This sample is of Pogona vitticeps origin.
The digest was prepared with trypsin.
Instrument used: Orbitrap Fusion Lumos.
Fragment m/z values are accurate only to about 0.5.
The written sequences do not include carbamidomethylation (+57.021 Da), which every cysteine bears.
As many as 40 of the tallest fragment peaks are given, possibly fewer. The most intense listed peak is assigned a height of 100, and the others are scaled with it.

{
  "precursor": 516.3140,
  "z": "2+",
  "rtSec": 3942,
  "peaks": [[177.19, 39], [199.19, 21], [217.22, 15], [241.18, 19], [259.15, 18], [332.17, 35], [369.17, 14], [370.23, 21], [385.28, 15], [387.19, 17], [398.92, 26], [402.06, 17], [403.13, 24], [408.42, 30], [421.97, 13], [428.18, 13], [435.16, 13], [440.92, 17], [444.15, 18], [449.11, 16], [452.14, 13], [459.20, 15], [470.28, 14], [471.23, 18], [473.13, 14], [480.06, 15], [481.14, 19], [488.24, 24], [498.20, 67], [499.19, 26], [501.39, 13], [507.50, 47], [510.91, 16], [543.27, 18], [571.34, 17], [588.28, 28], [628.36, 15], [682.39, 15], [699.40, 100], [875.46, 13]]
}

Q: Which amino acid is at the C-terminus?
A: Arginine (R).

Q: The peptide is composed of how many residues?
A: Length: 9 residues.

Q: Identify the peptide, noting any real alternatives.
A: SEVKSVVKR
Reliability: 98%

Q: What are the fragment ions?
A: 217.22 [b2], 402.06 [y3], 408.42 [y7^2+], 444.15 [b4], 501.39 [y4], 507.50 [p-H2O^2+], 571.34 [y5-NH3], 588.28 [y5], 699.40 [y6-NH3]

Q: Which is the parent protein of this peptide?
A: Kinesin heavy chain isoform X1 (KIF5A, A0ABM5FPD9), residues 596 to 604.

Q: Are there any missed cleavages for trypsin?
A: Missed after K4 and K8; count 2.

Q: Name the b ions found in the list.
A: b2 and b4.

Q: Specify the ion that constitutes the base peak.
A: The ion y6-NH3 accounts for m/z 699.40: the last 6 residues (KSVVKR), charge 1+ after loss of ammonia.